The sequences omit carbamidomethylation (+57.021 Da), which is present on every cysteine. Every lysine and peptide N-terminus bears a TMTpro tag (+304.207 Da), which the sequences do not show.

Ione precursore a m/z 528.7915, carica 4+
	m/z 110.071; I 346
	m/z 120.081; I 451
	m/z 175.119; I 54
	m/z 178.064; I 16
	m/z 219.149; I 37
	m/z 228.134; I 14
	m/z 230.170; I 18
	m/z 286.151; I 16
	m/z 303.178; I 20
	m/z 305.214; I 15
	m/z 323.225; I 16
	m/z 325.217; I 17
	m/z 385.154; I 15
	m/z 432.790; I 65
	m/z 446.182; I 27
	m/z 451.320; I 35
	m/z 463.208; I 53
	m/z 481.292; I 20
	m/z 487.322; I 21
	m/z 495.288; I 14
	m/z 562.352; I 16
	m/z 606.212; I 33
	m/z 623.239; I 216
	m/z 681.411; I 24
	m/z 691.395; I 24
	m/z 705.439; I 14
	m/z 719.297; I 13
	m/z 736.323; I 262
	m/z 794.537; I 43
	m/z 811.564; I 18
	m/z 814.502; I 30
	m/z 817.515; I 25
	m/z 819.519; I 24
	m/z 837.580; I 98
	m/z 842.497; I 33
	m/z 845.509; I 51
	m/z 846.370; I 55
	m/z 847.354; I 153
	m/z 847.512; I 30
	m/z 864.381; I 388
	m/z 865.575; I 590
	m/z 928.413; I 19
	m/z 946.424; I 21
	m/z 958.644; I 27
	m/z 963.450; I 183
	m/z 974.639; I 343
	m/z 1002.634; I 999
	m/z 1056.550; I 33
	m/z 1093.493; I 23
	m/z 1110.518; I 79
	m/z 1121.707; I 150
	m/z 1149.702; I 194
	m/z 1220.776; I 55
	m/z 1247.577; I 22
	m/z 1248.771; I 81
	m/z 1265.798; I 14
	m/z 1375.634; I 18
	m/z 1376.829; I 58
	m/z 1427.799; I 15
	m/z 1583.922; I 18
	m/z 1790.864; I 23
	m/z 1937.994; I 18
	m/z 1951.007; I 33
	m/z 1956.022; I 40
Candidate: KGAHFVQLCCQR
Assignment confidence: confident, 99%
Chemical formula: C79[13C]14H152N24[15N]4O23S2
Source protein: Methylcrotonoyl-CoA carboxylase beta chain, mitochondrial (Mccc2, Q5XIT9)
Observed mass: 2111.137 Da
Stretches of unproven order: none
Ions assigned: 1002.63: b4; 865.58: b3; 120.08: immonium F; 864.38: y6; 110.07: immonium H; 974.64: a4; 736.32: y5; 623.24: y4; 1149.70: b5; 963.45: y7; 847.35: y6-NH3; 1121.71: a5; 837.58: a3; 1248.77: b6; 1110.52: y8; 1376.83: b7; 1220.78: a6; 175.12: y1; 463.21: y3; 794.54: b2; 606.21: y4-NH3; 446.18: y3-NH3; 1093.49: y8-NH3; 1247.58: y9; 946.42: y7-NH3; 303.18: y2; 1375.63: y11; 286.15: y2-NH3; 305.21: whole tag; 228.13: int. VQ; 719.30: y5-NH3

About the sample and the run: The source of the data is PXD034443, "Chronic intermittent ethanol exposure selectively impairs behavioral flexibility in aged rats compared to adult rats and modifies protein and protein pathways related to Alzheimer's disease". organism=Rattus norvegicus. Sample details: material: hippocampus; time: young adult (8 weeks old at start); tmt mix: ethanol gavage and water gavage rats; fraction: 18. The proteins had been digested by trypsin. Instrument = Q Exactive HF.